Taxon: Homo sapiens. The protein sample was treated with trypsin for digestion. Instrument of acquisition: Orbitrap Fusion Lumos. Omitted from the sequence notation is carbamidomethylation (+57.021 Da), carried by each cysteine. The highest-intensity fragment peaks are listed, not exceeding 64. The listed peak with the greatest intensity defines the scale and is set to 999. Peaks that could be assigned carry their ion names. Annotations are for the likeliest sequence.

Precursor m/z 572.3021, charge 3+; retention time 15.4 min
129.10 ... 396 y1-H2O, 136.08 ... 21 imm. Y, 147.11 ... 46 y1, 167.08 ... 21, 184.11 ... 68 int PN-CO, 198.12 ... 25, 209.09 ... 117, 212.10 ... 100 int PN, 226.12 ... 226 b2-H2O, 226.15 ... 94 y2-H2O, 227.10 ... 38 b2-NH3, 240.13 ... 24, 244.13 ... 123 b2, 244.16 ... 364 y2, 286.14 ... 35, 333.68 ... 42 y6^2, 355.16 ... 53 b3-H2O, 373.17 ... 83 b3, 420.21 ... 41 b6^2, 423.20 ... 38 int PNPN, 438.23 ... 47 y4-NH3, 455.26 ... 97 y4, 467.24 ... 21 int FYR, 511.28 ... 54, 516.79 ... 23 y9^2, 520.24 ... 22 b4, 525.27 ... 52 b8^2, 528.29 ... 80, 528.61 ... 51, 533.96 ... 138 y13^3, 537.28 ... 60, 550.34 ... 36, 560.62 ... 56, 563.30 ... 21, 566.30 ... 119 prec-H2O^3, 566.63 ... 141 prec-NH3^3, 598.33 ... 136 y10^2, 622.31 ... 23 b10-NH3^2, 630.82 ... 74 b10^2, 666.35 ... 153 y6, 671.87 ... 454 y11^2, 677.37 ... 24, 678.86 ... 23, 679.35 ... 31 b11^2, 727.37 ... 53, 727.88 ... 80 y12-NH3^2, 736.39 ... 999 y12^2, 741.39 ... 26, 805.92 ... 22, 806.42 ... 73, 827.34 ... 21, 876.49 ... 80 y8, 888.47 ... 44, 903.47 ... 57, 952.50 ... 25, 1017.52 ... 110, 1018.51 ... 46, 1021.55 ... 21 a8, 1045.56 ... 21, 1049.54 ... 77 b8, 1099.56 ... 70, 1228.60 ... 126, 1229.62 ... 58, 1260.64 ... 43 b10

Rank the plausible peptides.
1. DKEFYRPIPNPNPK, confident, 99%